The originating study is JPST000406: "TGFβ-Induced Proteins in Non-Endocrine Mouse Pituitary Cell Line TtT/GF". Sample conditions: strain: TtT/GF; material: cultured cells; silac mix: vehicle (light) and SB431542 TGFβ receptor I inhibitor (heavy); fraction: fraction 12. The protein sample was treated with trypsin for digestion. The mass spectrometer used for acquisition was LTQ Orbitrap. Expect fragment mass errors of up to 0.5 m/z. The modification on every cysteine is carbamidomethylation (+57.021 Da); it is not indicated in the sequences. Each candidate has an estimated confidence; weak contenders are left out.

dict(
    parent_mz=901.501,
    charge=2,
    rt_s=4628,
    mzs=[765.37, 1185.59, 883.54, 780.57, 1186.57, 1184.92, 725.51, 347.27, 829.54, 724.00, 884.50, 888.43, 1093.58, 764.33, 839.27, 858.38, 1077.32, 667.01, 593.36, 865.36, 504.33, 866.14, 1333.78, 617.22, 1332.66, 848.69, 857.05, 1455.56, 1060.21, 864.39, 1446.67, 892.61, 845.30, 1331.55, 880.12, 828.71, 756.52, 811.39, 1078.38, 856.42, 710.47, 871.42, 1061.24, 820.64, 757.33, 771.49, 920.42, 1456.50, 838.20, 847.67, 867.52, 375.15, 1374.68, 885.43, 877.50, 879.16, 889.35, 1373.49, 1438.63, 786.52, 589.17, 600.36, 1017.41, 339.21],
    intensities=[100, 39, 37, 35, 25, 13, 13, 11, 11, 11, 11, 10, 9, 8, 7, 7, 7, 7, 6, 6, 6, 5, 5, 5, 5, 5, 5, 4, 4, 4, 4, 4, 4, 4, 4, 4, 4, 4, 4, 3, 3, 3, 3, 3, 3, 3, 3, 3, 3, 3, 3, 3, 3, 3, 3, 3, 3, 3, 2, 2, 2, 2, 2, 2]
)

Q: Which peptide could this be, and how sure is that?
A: IEINFPAEYPFK(+6.02)PPK(+6.02)
How sure: secure
Could also be: none found

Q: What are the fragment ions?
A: y3 (347.27), a5 (589.17), y10++ (593.36), b5-NH3 (600.36), b5 (617.22), y12++ (724.00), y6 (725.51), y13++ (780.57), y7-NH3 (871.42), y7 (888.43), y7 isotope (889.35), precursor-H2O++ (892.61), b9 (1077.32), b9 isotope (1078.38), y10 (1185.59), y10 isotope (1186.57), y11 (1332.66), b12-NH3 (1438.63), y12 (1446.67), b12 (1455.56), b12 isotope (1456.50)

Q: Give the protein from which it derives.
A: Ubiquitin-conjugating enzyme E2 L3 (Ube2l3, P68037), residues 53 to 67.